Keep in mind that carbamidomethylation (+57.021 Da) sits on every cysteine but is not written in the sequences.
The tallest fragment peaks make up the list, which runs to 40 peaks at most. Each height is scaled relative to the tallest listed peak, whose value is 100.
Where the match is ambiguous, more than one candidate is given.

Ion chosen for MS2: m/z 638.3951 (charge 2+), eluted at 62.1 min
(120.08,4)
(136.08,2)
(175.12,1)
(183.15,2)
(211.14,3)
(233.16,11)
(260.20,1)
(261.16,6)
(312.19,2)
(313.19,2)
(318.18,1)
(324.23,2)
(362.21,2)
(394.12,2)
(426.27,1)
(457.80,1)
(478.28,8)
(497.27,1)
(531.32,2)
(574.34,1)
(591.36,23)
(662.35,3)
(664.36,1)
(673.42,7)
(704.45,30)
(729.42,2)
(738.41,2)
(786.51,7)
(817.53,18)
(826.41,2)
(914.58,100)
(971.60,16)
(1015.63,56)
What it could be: {"FITPLILGFVR": "very high, 99%"}
Molecular formula: C64H102N14O13; Monoisotopic mass: 1274.7751 Da; Error: +0.4 ppm; Cleavages seen: 7 of 10; Precursor neutral mass: 1274.776 Da; Residues the ladder does not order: F1-I2, G8-V10
Fragment matches: [(120.08, "immonium F"), (175.12, "y1"), (183.15, "int. PL-CO"), (211.14, "int. PL"), (233.16, "a2"), (261.16, "b2"), (312.19, "int. ITP"), (318.18, "int. LGF"), (324.23, "int. PLI"), (362.21, "b3"), (457.80, "y8++"), (478.28, "y4"), (574.34, "y5-NH3"), (591.36, "y5"), (704.45, "y6"), (817.53, "y7"), (914.58, "y8"), (1015.63, "y9")]

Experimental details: Species: Polytomella sp. SAG 198.80. Conditions of this sample: strain: SAG 198.80; material: cells; medium: HBP medium with butyrate (1 gC/L); time: exponential growth phase. Digestion protease: trypsin. MS/MS acquired on Q Exactive HF.